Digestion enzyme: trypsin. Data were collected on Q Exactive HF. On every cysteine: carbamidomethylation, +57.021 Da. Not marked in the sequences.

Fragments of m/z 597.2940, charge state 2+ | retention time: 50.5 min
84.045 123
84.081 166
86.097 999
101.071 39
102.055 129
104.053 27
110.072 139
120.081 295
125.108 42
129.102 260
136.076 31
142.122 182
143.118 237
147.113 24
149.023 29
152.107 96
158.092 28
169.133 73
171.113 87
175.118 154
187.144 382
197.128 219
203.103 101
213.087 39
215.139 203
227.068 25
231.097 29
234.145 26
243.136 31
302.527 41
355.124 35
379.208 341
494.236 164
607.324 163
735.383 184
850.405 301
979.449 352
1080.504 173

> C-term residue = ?
Arginine, i.e. R.

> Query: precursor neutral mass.
1192.573 Da, found by subtracting 1.00728 from the m/z and multiplying the difference by 2.

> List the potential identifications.
- LTEDQLDGFR 99%

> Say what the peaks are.
imm E-H2O (84.045), imm L/I (86.097), imm Q (101.071), imm E (102.055), imm F (120.081), y1-NH3+ (158.092), y1+ (175.118), a2+ (187.144), b2-H2O+ (197.128), int TE-CO (203.103), int TE-H2O (213.087), b2+ (215.139), int TE (231.097), y3+ (379.208), y4+ (494.236), y5+ (607.324), y6+ (735.383), y7+ (850.405), y8+ (979.449), y9+ (1080.504)

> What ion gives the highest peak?
Identity of m/z 86.097: imm L/I - the immonium ion of leucine or isoleucine.

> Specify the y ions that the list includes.
y1, y3, y4, y5, y6, y7, y8 and y9.